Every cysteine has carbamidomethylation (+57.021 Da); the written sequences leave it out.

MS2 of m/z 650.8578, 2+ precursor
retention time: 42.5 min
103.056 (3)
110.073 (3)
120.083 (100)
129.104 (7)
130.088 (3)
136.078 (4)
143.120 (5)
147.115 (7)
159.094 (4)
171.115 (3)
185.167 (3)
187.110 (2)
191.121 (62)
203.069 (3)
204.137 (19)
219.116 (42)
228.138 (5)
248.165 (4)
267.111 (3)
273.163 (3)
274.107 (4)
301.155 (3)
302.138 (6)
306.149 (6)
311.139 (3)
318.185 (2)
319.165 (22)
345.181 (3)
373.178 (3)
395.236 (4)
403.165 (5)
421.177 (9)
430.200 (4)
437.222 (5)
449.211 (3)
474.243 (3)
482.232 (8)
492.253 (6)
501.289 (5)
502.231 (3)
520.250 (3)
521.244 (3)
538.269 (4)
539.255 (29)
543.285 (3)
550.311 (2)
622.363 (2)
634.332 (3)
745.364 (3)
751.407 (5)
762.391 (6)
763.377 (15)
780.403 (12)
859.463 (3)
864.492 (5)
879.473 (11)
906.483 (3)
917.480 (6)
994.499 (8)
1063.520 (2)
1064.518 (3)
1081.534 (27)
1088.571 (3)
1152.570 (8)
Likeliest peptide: GIEHIEAGVFTK
How sure: very strong, 99%
Modifications: none
Explained intensity: 30%
Cleavages seen: 8 of 11
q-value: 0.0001
Source protein: isochorismate synthase (BTBSAS_240019, A0A2X0QK95)
Organism: Brochothrix thermosphacta
Fragment annotation:
103.056 (3) "unassigned"
110.073 (3) "immonium H"
120.083 (100) "immonium F"
129.104 (7) "y_1-H2O"
130.088 (3) "y_1-NH3"
136.078 (4) "unassigned"
143.120 (5) "a_2"
147.115 (7) "y_1"
159.094 (4) "unassigned"
171.115 (3) "b_2"
185.167 (3) "unassigned"
187.110 (2) "unassigned"
191.121 (62) "unassigned"
203.069 (3) "unassigned"
204.137 (19) "unassigned"
219.116 (42) "unassigned"
228.138 (5) "AGV internal"
248.165 (4) "y_2"
267.111 (3) "unassigned"
273.163 (3) "unassigned"
274.107 (4) "unassigned"
301.155 (3) "unassigned"
302.138 (6) "unassigned"
306.149 (6) "unassigned"
311.139 (3) "unassigned"
318.185 (2) "unassigned"
319.165 (22) "unassigned"
345.181 (3) "unassigned"
373.178 (3) "unassigned"
395.236 (4) "y_3"
403.165 (5) "unassigned"
421.177 (9) "unassigned"
430.200 (4) "unassigned"
437.222 (5) "b_4"
449.211 (3) "unassigned"
474.243 (3) "unassigned"
482.232 (8) "unassigned"
492.253 (6) "unassigned"
501.289 (5) "y_9^2"
502.231 (3) "unassigned"
520.250 (3) "unassigned"
521.244 (3) "unassigned"
538.269 (4) "unassigned"
539.255 (29) "unassigned"
543.285 (3) "unassigned"
550.311 (2) "b_5"
622.363 (2) "y_6"
634.332 (3) "unassigned"
745.364 (3) "unassigned"
751.407 (5) "y_7"
762.391 (6) "unassigned"
763.377 (15) "unassigned"
780.403 (12) "unassigned"
859.463 (3) "unassigned"
864.492 (5) "y_8"
879.473 (11) "unassigned"
906.483 (3) "b_9"
917.480 (6) "unassigned"
994.499 (8) "unassigned"
1063.520 (2) "unassigned"
1064.518 (3) "unassigned"
1081.534 (27) "unassigned"
1088.571 (3) "unassigned"
1152.570 (8) "unassigned"

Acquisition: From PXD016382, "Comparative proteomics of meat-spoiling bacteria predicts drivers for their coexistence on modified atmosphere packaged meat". The sample: material: bacterial cells; medium: meat simulation medium; time: exponential growth phase. Protease for the digest: trypsin. The spectra come from Q Exactive HF-X, and fragmentation was by HCD.